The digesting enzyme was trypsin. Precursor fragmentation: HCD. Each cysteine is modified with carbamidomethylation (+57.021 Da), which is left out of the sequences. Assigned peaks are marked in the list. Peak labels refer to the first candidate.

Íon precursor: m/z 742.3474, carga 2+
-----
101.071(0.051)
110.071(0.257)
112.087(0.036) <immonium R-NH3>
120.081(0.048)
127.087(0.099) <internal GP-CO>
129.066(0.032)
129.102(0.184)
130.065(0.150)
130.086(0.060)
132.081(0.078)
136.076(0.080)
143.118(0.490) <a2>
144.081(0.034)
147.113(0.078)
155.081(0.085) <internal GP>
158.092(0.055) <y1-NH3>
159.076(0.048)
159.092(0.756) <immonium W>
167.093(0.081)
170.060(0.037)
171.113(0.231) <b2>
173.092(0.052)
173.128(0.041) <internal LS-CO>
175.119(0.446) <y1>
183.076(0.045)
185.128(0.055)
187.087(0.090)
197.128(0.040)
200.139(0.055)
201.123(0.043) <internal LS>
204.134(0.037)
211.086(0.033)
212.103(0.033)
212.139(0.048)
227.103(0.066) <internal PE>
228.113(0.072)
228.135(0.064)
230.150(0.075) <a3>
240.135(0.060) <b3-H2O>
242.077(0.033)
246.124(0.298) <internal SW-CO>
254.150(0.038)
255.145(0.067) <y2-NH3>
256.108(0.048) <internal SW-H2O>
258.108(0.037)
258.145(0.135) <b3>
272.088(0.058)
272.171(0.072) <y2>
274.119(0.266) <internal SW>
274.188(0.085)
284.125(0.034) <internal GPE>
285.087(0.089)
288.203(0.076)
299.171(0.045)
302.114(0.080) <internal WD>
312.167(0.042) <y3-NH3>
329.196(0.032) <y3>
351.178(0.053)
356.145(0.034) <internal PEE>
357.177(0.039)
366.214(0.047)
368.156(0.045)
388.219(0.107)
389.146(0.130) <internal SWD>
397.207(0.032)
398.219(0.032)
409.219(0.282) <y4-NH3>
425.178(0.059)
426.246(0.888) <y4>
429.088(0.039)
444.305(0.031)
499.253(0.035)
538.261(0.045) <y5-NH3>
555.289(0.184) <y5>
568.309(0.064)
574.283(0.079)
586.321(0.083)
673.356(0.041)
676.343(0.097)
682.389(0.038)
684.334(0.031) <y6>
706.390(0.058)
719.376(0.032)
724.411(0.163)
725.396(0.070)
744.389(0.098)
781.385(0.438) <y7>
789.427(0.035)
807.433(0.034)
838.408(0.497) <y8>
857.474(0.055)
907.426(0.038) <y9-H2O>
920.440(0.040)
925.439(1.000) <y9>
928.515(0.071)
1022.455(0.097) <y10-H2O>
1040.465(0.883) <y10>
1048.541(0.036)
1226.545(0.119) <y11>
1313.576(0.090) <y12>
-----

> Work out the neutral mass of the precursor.
Taking the proton mass 1.00728 off the m/z and then multiplying by 2 gives 1482.680 Da.

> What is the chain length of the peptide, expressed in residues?
Its length is 14 residues.

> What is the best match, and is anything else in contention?
#1 GLSWDSGPEEPGPR	99%

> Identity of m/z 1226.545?
The ion y11 accounts for m/z 1226.545: the last 11 residues (WDSGPEEPGPR), charge 1+.

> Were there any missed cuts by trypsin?
Zero missed sites.

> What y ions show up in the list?
y1, y2, y3, y4, y5, y6, y7, y8, y9, y10, y11 and y12.